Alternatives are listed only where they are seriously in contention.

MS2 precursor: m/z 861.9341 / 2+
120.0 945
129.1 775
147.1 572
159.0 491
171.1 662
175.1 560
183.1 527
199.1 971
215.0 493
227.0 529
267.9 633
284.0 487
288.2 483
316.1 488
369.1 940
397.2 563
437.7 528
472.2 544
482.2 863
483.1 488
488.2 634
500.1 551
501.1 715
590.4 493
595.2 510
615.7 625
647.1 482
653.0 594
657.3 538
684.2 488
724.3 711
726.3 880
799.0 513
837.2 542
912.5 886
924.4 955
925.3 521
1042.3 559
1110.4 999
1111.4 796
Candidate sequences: {"TPTSILWSIADDEFK": "confident"}
Modified residues: none | Formula: C79H119N17O26 | Explained intensity: 49% | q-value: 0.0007 | Source protein: Protein mahjong (mahj, Q9W2F2) | Precursor neutral mass: 1721.854 Da
Labelled peaks: 1110.4 [y9], 199.1 [b2], 924.4 [y8], 120.0 [imm. F], 369.1 [b4-H2O], 482.2 [b5-H2O], 1111.4 [y9 13C], 129.1 [y1-H2O], 724.3 [y6], 171.1 [a2], 653.0 [y5], 147.1 [y1], 500.1 [b5], 837.2 [y7], 925.3 [y8 13C], 595.2 [b6-H2O], 159.0 [imm. W]

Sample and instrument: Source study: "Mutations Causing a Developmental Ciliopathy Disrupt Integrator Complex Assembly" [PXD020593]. The study's record names Drosophila melanogaster and Homo sapiens. Proteins were subjected to digestion with trypsin. Run on Orbitrap Fusion. Fragment tolerance: 0.5 m/z.